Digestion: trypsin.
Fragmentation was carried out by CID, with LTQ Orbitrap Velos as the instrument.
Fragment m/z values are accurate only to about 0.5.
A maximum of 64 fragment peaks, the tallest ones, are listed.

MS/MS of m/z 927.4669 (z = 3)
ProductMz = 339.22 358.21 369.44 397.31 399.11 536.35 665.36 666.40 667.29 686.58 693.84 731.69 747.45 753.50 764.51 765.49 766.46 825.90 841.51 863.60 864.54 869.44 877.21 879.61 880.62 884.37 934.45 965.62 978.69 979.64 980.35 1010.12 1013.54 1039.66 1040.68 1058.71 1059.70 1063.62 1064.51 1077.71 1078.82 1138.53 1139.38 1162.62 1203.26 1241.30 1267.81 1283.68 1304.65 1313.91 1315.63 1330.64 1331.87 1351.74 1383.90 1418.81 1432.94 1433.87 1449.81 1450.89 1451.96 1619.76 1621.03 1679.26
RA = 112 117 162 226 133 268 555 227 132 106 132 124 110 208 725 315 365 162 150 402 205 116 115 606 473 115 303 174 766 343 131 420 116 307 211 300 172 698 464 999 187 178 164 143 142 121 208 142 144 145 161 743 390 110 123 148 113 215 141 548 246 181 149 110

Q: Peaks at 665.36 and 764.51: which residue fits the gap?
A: With a residue mass of 99.07, valine (V) matches the gap of 99.15.

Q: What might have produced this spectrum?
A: (itraq8)-C(cam)STLLVVGDNSPAVEAVVEC(cam)NSR (confident)

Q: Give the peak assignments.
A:
358.21: y3-H2O
536.35: y4
665.36: y5
666.40: y5 iso1
747.45: y6-NH3
764.51: y6
765.49: y6 iso1
766.46: y14^2+ or b4
863.60: y7
864.54: y7 iso1
879.61: b5
934.45: y8
978.69: b6
979.64: b6 iso1
1058.71: b18^2+
1063.62: y9
1064.51: y9 iso1
1077.71: b7
1078.82: b7 iso1
1162.62: y10
1203.26: b20^2+
1330.64: y12
1433.87: b11-NH3
1450.89: b11
1451.96: b11 iso1